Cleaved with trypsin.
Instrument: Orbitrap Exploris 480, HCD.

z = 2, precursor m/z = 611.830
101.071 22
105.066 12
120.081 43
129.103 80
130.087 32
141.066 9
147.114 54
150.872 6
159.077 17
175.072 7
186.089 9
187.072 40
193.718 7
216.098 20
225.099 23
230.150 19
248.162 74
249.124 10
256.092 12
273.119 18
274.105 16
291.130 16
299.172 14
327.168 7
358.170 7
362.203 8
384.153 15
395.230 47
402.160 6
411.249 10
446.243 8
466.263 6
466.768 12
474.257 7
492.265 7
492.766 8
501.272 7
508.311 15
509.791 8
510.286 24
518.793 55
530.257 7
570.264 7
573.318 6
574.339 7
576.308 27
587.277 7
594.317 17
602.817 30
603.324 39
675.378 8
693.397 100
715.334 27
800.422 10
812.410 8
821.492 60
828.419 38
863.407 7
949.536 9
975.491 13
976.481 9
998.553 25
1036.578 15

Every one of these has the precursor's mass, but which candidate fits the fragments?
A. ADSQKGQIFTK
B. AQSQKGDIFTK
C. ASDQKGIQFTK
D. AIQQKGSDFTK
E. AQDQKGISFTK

Candidate A. Count the b and y ions that match: 20 for A, 9 for B, 15 for C, 6 for D and 6 for E.

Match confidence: 99%
Identified fragments:
* 101.071 = imm. Q
* 120.081 = imm. F
* 129.103 = y1-H2O
* 130.087 = y1-NH3
* 147.114 = y1
* 159.077 = a2
* 186.089 = int(GQ)
* 187.072 = b2
* 216.098 = int(SQ)
* 230.150 = y2-H2O
* 248.162 = y2
* 249.124 = int(FT)
* 256.092 = b3-H2O
* 274.105 = b3
* 299.172 = int(GQI)
* 358.170 = b7++
* 384.153 = b4-H2O
* 395.230 = y3
* 402.160 = b4
* 411.249 = y7++
* 446.243 = int(GQIF)
* 466.263 = y8-H2O++
* 466.768 = y8-NH3++
* 508.311 = y4
* 509.791 = y9-H2O++
* 510.286 = y9-NH3++
* 518.793 = y9++
* 530.257 = b5
* 576.308 = y10++
* 587.277 = b6
* 602.817 = p-H2O++
* 603.324 = p-NH3++
* 675.378 = y6-H2O
* 693.397 = y6
* 715.334 = b7
* 800.422 = a8
* 821.492 = y7
* 828.419 = b8
* 949.536 = y8
* 975.491 = b9
* 1036.578 = y9